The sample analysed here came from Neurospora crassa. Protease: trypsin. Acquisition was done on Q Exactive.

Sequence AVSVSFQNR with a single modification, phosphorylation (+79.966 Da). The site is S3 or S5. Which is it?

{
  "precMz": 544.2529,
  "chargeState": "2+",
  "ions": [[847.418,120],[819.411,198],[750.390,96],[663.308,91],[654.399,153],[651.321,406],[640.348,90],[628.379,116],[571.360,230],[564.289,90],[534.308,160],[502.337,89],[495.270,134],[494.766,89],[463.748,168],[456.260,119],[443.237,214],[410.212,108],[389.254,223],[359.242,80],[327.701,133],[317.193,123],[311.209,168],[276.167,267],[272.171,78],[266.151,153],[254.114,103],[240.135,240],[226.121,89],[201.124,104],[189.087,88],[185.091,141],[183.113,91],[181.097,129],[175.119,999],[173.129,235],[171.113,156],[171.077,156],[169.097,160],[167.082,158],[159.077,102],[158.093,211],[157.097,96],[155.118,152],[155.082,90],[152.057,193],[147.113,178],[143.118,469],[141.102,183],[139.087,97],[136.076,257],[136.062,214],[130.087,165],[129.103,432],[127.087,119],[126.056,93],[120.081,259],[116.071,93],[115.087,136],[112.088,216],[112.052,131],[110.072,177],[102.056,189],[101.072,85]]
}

The evidence from y5 at 651.321 and y6 at 750.390 fits S3 and not S5. The peptide is AVS[Phospho]VSFQNR, with the modification on S3.

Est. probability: 99%
Assigned peaks: {"y1": 175.12, "y4": 564.29, "y5": 651.32, "y6": 750.39, "b2": 171.11, "y1-NH3": 158.09, "y7-H3PO4": 819.41, "y7-H3PO4(2+)": 410.21, "b3-H3PO4": 240.14, "a2": 143.12, "immonium Q": 101.07, "immonium R-NH3": 112.09, "immonium F": 120.08}